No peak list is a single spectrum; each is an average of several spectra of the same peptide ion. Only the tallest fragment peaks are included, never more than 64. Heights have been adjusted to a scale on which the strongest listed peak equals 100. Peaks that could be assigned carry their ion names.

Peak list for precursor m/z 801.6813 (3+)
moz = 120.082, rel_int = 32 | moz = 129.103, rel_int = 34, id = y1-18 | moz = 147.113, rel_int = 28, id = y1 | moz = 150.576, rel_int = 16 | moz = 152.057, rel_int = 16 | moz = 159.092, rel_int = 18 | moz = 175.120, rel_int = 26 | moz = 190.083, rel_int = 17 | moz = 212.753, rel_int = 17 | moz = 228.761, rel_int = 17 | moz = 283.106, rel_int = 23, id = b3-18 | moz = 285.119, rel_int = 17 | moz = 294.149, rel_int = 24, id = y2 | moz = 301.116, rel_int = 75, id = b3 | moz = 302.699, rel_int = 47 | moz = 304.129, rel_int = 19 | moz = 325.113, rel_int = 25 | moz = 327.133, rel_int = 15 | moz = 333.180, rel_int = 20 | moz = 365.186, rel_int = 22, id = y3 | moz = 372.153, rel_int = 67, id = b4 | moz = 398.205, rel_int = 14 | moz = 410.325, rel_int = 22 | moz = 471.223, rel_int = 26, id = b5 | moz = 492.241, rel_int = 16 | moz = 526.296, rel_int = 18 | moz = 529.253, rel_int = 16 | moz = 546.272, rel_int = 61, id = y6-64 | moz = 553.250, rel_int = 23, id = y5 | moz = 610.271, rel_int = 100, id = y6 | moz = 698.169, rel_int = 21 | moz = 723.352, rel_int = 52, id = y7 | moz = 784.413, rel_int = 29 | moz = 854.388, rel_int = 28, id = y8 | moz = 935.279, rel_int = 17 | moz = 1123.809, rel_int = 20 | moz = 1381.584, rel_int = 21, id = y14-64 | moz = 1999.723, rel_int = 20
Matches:
1) N(+0.98)GQAVGTN(+0.98)TIGSSEAC(+57.02)MLGGMAM(+15.99)K | very likely
Elemental formula: C94H159N27O38S4; Bonds covered: 10 of 23; Order taken from the database: N1-Q3, G6-C16, G20-M21

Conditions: Organism(s): Escherichia coli. The technique used to fragment the peptides was HCD.